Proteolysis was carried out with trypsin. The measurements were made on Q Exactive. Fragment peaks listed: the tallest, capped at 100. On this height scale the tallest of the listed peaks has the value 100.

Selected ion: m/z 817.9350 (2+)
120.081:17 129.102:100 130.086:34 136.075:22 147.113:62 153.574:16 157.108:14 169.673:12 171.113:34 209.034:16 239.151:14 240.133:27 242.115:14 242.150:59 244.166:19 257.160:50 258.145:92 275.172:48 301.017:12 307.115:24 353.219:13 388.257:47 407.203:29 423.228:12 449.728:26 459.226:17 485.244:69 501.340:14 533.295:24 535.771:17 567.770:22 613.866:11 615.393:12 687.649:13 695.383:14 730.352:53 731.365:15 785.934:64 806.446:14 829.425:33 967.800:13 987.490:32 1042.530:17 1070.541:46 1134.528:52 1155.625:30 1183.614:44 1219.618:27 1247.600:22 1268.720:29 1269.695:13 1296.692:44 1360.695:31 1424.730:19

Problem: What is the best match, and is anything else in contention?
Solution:
1. RYSPPEVSAM(ox)ILQK, 0.99

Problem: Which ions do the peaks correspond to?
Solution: y1-18 at 129.102; y1-17 at 130.086; Y immonium at 136.075; y1 at 147.113; LQ internal at 242.150; y2-18 at 257.160; y2-17 at 258.145; y2 at 275.172; y3 at 388.257; b3 at 407.203; PPEV internal at 423.228; b8-18^2 at 449.728; b9-18^2 at 485.244; y4 at 501.340; b10^2 at 567.770; b6 at 730.352; y13-17^2 at 731.365; prec-64^2 at 785.934; y7 at 806.446; b7 at 829.425; b9 at 987.490; b10 at 1134.528; b11-64 at 1183.614; a11 at 1219.618; b11 at 1247.600; b12-64 at 1296.692; b12 at 1360.695

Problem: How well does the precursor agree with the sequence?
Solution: Calculated m/z 817.9322 implies an error of +3.5 ppm.

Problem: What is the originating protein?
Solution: Chaperone protein DnaK (dnaK, A0A0K2GDF1), residues 109 to 122.